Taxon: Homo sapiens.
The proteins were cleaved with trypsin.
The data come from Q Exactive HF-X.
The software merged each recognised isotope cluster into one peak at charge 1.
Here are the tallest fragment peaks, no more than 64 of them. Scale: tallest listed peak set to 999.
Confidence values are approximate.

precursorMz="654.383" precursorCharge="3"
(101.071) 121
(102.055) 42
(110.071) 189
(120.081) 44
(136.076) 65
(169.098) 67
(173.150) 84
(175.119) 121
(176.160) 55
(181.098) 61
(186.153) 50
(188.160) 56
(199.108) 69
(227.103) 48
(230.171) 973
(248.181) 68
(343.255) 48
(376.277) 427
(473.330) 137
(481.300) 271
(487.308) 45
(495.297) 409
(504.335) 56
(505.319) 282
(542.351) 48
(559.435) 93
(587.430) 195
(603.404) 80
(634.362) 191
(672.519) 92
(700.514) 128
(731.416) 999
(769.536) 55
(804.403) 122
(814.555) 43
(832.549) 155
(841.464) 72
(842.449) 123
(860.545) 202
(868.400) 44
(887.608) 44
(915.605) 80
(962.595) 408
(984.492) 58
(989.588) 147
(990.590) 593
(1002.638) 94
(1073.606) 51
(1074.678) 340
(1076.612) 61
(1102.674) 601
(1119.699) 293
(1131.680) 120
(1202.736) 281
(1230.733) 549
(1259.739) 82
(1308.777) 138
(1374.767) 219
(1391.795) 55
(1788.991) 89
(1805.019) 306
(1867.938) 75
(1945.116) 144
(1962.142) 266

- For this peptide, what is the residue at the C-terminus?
  K, that is, lysine.

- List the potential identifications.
  (tmt)-K(tmt)LC(cam)ELQPEEK(tmt)
Probability: 0.99

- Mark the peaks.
  * 101.071 = immonium Q
* 102.055 = immonium E
* 199.108 = PE-CO internal
* 227.103 = PE internal
* 230.171 = tag ion
* 376.277 = y1
* 487.308 = y2-H2O
* 495.297 = b4(2+)
* 505.319 = y2
* 559.435 = a1
* 587.430 = b1
* 634.362 = y3
* 672.519 = a2
* 700.514 = b2
* 731.416 = y4
* 832.549 = a3
* 841.464 = y5-H2O
* 842.449 = y5-NH3
* 860.545 = b3
* 989.588 = b4
* 1074.678 = a5
* 1102.674 = b5
* 1202.736 = a6
* 1230.733 = b6